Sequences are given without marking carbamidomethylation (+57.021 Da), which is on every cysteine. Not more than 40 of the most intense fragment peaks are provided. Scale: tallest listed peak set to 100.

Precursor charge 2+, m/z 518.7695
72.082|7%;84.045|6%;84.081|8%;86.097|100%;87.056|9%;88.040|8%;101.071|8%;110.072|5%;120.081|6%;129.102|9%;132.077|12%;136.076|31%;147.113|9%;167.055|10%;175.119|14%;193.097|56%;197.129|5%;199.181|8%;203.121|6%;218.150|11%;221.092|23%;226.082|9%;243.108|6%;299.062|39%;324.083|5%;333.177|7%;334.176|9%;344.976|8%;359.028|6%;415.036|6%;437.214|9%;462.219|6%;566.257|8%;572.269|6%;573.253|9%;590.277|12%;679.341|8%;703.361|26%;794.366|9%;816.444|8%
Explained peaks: y1 = 147.113; y2 = 218.150; y3 = 333.177; y4 = 462.219; y5 = 590.277; y6 = 703.361; y7 = 816.444; b2 = 221.092; b3 = 334.176; y1-H2O = 129.102; y5-H2O = 572.269; y5-NH3 = 573.253; a2 = 193.097; immonium E-H2O = 84.045; immonium K-NH3 = 84.081; immonium L/I = 86.097; immonium D = 88.040; immonium Q = 101.071; immonium Y = 136.076
Leading candidate: GYILQEDAK [firm]
Error: +0.7 ppm
Intensity explained: 65%
Cleavages seen: 7 of 8
Protein match: Fibrillin-1 (fbn1, A0A8P4KN02)
Residues: 2512-2520
Protein's organism: Dicentrarchus labrax
Measured neutral mass: 1035.524 Da
Residues whose order the peaks leave open: G1-Y2
Likely co-fragmented peptide: NQDLEFDR (2+), giving y1 = 175.119; b2 = 243.108; y3 = 437.214; y4 = 566.257; y5 = 679.341; y6 = 794.366

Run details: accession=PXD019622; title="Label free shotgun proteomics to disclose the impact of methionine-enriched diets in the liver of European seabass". The sample derives from Dicentrarchus labrax. Experimental condition: material: liver; time: 85 days of feeding. The proteins were cleaved with trypsin. Instrument = Q Exactive.